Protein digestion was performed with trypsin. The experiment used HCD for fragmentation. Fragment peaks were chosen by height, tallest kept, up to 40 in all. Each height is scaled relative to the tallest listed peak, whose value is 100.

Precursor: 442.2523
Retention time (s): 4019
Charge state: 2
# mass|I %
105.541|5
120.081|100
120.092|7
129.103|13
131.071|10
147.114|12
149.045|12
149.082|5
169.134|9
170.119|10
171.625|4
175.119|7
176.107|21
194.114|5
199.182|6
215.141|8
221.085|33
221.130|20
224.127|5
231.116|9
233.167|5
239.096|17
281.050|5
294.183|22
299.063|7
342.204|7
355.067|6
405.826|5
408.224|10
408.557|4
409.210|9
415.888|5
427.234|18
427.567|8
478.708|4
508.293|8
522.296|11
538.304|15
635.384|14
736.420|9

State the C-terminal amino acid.
Lysine, K.

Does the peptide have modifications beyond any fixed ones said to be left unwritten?
Nope.

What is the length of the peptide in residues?
Number of residues: 7.

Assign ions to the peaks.
120.081 = immonium F; 129.103 = y1-H2O; 147.114 = y1; 215.141 = internal TL; 221.130 = a2; 231.116 = b2-H2O; 294.183 = y2; 342.204 = internal LLD; 409.210 = y3; 522.296 = y4; 635.384 = y5

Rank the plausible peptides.
* FTLLDFK, 99%

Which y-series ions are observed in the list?
y1, y2, y3, y4 and y5.